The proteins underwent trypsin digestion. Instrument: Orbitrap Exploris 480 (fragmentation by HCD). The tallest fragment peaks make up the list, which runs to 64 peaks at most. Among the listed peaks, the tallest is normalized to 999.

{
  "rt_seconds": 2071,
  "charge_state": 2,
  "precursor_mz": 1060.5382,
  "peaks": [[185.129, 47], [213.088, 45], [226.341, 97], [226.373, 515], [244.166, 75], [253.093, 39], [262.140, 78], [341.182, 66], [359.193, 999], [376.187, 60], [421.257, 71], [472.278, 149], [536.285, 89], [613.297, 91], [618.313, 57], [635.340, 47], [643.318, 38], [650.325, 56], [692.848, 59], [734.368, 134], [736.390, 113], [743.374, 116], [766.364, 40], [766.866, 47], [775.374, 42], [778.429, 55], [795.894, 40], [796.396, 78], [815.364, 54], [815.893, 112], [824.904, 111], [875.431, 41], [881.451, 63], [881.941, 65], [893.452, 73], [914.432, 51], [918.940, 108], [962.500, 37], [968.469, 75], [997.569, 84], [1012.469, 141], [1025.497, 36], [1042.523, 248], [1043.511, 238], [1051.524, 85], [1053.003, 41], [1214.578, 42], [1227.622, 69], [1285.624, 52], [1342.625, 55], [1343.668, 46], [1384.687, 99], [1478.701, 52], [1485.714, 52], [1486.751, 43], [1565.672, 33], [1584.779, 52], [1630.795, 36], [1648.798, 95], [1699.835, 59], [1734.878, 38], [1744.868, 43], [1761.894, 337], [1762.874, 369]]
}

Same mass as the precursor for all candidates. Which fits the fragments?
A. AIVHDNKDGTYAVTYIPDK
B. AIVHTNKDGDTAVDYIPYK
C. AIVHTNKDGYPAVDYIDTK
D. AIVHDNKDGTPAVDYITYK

(A)
Matched b and y ions per candidate: 28 for A, 6 for B, 5 for C and 12 for D.

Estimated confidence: 0.99
Assignments: 185.129: b2, 213.088: PD internal, 253.093: HD internal, 262.140: y2, 341.182: y3-H2O, 359.193: y3, 421.257: b4, 472.278: y4, 536.285: b5, 618.313: y5-NH3, 635.340: y5, 643.318: b12(2+), 650.325: b6, 692.848: b13(2+), 734.368: b14-H2O(2+), 736.390: y6, 743.374: b14(2+), 778.429: b7, 815.893: b15-H2O(2+), 824.904: b15(2+), 875.431: b8-H2O, 881.451: b16(2+), 893.452: b8, 918.940: y16(2+), 968.469: y17(2+), 1051.524: b10, 1214.578: b11, 1227.622: y11, 1285.624: b12, 1384.687: b13, 1485.714: b14, 1584.779: y14, 1630.795: b15-H2O, 1648.798: b15, 1699.835: y15, 1744.868: b16-NH3, 1761.894: b16